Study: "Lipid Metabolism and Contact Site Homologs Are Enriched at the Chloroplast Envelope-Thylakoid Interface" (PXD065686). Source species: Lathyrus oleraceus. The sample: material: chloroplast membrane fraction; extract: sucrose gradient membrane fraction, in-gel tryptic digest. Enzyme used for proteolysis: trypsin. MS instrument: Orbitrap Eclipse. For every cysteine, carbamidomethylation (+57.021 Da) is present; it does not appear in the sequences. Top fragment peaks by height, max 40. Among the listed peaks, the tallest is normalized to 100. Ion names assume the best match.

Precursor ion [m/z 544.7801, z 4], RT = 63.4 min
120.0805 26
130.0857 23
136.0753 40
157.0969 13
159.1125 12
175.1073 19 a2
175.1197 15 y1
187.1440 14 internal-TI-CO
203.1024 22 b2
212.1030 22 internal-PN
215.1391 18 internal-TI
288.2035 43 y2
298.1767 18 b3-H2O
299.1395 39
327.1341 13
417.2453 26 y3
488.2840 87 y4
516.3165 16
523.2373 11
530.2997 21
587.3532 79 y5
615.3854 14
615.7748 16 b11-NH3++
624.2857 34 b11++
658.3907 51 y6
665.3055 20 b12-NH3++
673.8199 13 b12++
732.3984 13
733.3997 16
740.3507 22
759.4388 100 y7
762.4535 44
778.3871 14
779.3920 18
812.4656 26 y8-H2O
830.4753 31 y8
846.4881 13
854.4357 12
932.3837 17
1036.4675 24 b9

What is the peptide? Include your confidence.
{"TTITM[Oxidation]DKNDPNVATAVAELR": "almost certain, 99%"}

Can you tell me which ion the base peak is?
Ion: y7. m/z: 759.4388. Corresponds to the last 7 residues (TAVAELR), charge 1+.